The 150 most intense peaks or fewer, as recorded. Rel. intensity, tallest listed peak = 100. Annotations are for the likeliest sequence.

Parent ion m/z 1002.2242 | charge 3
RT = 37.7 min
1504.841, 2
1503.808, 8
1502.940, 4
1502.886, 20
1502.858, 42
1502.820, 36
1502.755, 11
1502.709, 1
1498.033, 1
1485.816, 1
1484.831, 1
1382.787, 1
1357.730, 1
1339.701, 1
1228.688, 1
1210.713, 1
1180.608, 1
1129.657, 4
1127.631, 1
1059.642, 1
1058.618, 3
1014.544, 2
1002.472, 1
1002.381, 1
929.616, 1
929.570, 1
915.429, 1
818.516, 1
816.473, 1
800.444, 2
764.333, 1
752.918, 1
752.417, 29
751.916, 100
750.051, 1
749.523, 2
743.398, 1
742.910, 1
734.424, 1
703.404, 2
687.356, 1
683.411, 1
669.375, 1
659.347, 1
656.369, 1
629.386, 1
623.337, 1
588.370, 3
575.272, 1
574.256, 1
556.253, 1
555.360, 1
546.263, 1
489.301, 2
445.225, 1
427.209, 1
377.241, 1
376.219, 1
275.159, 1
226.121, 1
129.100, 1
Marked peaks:
mz,ion
751.916,y13 2+
800.444,y14 2+ +P
1502.858,b14
1210.713,y10-NH3
669.375,y12-H2O 2+
742.910,y13-H2O 2+
743.398,y13-NH3 2+
1484.831,b14-H2O
226.121,internal PQ
752.417,y13 2+ 13C
752.918,y13 2+ 13C2
Leading candidate: ALAVEPQILLLDEPFGALDAQVRKELR
Certainty: 60%
Neutral mass: 3003.651 Da

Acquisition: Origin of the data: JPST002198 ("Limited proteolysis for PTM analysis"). Cleavage enzyme: trypsin. Instrument | TripleTOF 5600.